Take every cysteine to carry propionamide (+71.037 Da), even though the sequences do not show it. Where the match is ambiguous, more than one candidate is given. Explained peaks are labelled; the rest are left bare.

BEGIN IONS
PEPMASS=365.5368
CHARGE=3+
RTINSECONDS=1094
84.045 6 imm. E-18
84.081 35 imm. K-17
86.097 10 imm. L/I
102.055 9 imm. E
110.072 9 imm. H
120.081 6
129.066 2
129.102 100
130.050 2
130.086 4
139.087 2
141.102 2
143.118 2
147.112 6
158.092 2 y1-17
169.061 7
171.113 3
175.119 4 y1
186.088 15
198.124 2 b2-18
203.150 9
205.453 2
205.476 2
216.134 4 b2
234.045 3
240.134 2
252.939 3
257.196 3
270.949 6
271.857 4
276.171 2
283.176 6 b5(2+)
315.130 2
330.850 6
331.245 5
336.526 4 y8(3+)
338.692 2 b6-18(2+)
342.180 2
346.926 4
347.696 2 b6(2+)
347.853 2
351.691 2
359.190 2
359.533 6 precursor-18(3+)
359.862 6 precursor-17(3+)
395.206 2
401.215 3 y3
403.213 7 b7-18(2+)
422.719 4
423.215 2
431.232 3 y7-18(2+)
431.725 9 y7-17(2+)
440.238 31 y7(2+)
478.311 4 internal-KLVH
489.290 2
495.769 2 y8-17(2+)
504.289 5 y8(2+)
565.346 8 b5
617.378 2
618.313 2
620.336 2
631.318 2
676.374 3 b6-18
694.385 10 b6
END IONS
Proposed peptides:
  SKLVHEEPR | 95%
Modified residues: none | Formula: C47H79N15O15 | Calculated monoisotopic mass: 1093.5880 Da | Precursor error: +0.5 ppm | Explained intensity: 46% | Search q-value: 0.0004 | Neutral mass: 1093.589 Da | Residues whose order the peaks leave open: L3-H5, E7-P8

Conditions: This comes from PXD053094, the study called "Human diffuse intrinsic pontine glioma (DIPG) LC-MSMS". Species of origin: Homo sapiens. Sample details: material: anti-Flag immunoprecipitate from whole-cell lysate; extract: Flag affinity pull-down, SDS-PAGE gel bands. Peptides were generated by digestion with trypsin. Tandem mass spectra were obtained on Q Exactive HF by means of HCD fragmentation.